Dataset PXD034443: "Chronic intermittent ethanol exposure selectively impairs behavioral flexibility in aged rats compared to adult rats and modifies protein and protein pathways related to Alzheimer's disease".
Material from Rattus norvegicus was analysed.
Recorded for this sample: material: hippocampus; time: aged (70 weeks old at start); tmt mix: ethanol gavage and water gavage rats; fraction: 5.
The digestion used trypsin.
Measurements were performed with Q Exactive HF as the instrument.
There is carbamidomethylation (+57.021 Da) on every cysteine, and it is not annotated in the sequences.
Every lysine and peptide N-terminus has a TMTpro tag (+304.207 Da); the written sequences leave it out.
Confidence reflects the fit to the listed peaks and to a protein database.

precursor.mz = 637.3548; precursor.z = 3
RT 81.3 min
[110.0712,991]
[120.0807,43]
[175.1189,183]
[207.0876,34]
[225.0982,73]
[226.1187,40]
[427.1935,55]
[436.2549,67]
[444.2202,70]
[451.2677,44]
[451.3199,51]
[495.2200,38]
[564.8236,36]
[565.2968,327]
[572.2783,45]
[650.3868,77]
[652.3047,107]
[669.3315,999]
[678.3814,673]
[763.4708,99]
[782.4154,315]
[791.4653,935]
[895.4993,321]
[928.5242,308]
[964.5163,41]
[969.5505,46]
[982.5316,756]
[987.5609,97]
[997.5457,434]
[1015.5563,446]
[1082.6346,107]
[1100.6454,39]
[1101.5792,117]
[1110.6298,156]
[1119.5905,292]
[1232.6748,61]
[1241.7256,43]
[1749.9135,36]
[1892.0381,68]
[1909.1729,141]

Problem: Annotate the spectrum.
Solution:
mz,ion
110.0712,immonium H
175.1189,y1
207.0876,HS-H2O internal
225.0982,HS internal
226.1187,PQ internal
427.1935,y4-NH3
436.2549,b1
444.2202,y4
451.2677,LLHS internal
495.2200,PQGPD internal
564.8236,b7(2+)
565.2968,b2
572.2783,y5
650.3868,a3
652.3047,y6-NH3
669.3315,y6
678.3814,b3
763.4708,a4
782.4154,y7
791.4653,b4
895.4993,y8
928.5242,b5
964.5163,y9-H2O
982.5316,y9
987.5609,a6
997.5457,b6-H2O
1015.5563,b6
1101.5792,y10-H2O
1110.6298,b7-H2O
1119.5905,y10
1232.6748,y11
1241.7256,b8

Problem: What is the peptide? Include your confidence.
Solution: MELLHSLLPQGPDR
Reliability: 99%

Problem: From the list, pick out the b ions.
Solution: b1, b2, b3, b4, b5, b6, b7 and b8.

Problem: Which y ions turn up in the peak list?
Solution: y1, y4, y5, y6, y7, y8, y9, y10 and y11.

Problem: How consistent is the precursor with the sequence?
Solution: The mass error is +0.5 ppm, as the calculated m/z is 637.3545.